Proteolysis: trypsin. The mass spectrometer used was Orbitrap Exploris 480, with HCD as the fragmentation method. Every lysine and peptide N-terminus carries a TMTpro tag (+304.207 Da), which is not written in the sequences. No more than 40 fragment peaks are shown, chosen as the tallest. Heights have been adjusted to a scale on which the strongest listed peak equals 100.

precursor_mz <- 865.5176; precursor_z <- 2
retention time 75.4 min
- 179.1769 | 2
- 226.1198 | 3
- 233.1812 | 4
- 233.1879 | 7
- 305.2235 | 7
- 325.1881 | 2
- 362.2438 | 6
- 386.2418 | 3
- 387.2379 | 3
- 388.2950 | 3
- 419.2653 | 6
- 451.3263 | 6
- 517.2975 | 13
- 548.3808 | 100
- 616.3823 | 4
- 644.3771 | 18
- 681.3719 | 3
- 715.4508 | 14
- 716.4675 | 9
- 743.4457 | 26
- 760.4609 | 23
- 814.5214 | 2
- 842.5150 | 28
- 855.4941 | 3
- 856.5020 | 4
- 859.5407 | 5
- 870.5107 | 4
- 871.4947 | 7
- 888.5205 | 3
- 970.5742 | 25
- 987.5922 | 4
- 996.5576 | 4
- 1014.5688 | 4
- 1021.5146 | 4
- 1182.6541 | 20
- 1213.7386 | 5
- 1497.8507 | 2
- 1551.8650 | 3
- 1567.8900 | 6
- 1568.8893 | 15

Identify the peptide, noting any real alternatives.
GGPQVVQPDPK
Probability correct: 90%
Also possible: none found

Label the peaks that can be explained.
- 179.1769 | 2 unknown
- 226.1198 | 3 PQ internal
- 233.1812 | 4 unknown
- 233.1879 | 7 unknown
- 305.2235 | 7 unknown
- 325.1881 | 2 PQV internal
- 362.2438 | 6 b1
- 386.2418 | 3 unknown
- 387.2379 | 3 unknown
- 388.2950 | 3 unknown
- 419.2653 | 6 b2
- 451.3263 | 6 y1
- 517.2975 | 13 unknown
- 548.3808 | 100 y2
- 616.3823 | 4 a4
- 644.3771 | 18 b4
- 681.3719 | 3 unknown
- 715.4508 | 14 a5
- 716.4675 | 9 unknown
- 743.4457 | 26 b5
- 760.4609 | 23 y4
- 814.5214 | 2 a6
- 842.5150 | 28 b6
- 855.4941 | 3 unknown
- 856.5020 | 4 unknown
- 859.5407 | 5 unknown
- 870.5107 | 4 y5-H2O
- 871.4947 | 7 y5-NH3
- 888.5205 | 3 y5
- 970.5742 | 25 b7
- 987.5922 | 4 y6
- 996.5576 | 4 unknown
- 1014.5688 | 4 unknown
- 1021.5146 | 4 unknown
- 1182.6541 | 20 b9
- 1213.7386 | 5 unknown
- 1497.8507 | 2 unknown
- 1551.8650 | 3 unknown
- 1567.8900 | 6 unknown
- 1568.8893 | 15 unknown

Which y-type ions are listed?
y1, y2, y4, y5 and y6.

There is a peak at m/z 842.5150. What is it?
The peak at m/z 842.5150 is the ion b6, which here means the first 6 residues (GGPQVV), charge 1+.

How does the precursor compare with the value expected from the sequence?
The theoretical value, m/z 865.5083, yields a relative error of +10.8 ppm.

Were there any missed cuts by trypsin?
There are none.